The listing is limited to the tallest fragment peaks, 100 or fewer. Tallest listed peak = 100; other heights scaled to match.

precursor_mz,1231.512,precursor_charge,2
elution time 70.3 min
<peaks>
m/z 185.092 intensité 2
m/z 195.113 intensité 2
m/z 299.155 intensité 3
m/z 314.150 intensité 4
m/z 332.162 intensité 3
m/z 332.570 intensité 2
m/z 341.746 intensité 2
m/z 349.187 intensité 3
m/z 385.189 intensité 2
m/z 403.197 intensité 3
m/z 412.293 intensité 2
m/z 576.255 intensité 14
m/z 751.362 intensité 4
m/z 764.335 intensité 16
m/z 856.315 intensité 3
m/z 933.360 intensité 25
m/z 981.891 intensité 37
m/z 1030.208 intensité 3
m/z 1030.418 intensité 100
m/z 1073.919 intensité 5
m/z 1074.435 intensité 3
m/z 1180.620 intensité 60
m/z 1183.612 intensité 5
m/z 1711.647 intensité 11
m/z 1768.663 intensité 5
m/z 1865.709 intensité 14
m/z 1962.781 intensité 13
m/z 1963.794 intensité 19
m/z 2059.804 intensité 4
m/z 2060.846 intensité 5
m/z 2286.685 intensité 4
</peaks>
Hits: {"APFSPPPGPPC[Carbamidomethyl]C[Carbamidomethyl]SGSSDSTPGC[Carbamidomethyl]SR": 0.90}
Bond coverage: 8 of 23 | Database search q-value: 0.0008 | Measured neutral mass: 2461.009 Da
Annotated peaks: 185.092 -> internal SP, 195.113 -> internal PP, 314.150 -> internal PFS-18, 332.162 -> internal PFS, 349.187 -> internal PPPG, 385.189 -> b(4)-18, 403.197 -> b(4), 576.255 -> y(5), 764.335 -> y(7), 856.315 -> y(16)^2+, 933.360 -> y(18)^2+, 981.891 -> y(19)^2+, 1030.418 -> y(20)^2+, 1073.919 -> y(21)^2+, 1711.647 -> y(16), 1768.663 -> y(17), 1865.709 -> y(18), 1962.781 -> y(19), 1963.794 -> y(19) isotope, 2059.804 -> y(20)

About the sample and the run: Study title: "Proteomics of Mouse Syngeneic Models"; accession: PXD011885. Organism(s): Mus musculus. The sample: strain: LLCsr; tumor type: lung cancer; extract: membrane-enriched fraction. The proteins were cleaved with trypsin. Acquired on Q Exactive with HCD.